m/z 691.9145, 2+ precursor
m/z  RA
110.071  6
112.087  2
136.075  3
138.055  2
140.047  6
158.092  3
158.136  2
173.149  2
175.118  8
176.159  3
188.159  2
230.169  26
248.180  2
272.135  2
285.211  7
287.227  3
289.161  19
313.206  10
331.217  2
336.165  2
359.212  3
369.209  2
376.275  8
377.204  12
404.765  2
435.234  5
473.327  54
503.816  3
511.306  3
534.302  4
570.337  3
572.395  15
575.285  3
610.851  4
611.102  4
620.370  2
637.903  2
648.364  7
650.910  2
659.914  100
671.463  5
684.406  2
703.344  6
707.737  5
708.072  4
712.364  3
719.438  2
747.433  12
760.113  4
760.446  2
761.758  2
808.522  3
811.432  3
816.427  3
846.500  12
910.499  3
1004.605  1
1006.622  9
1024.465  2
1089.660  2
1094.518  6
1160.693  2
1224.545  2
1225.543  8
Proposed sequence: [+229.1629]-M[+15.9949]PTHVVPK[+229.1629]
Confidence in the match: near certain
Modified residues: a TMT 6/10/11-plex tag on the N-terminus, oxidation on M1 and a TMT 6/10/11-plex tag on K8; Precursor error: -0.9 ppm; Explained intensity: 66%; Cleavages seen: 6 of 7; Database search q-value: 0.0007; Species: Nematostella vectensis; Observed mass: 1381.814 Da; Stretches of unproven order: P2-T3
Matched peaks:
  110.071 immonium H
  230.169 whole tag
  336.165 internal-PTH
  376.275 y1
  377.204 b1
  404.765 y5++
  435.234 internal-PTHV
  473.327 y2
  503.816 y7++
  511.306 b3-CH4SO
  534.302 internal-PTHVV
  572.395 y3
  648.364 b4-CH4SO
  659.914 precursor-CH4SO++
  671.463 y4
  712.364 b4
  747.433 b5-CH4SO
  808.522 y5
  811.432 b5
  846.500 b6-CH4SO
  910.499 b6
  1006.622 y7

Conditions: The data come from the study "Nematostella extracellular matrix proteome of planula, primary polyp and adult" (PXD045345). The sample originates from Nematostella vectensis. Sample conditions: material: decellularized mesoglea (extracellular matrix). The peptides result from digestion with trypsin. Data acquired on Q Exactive.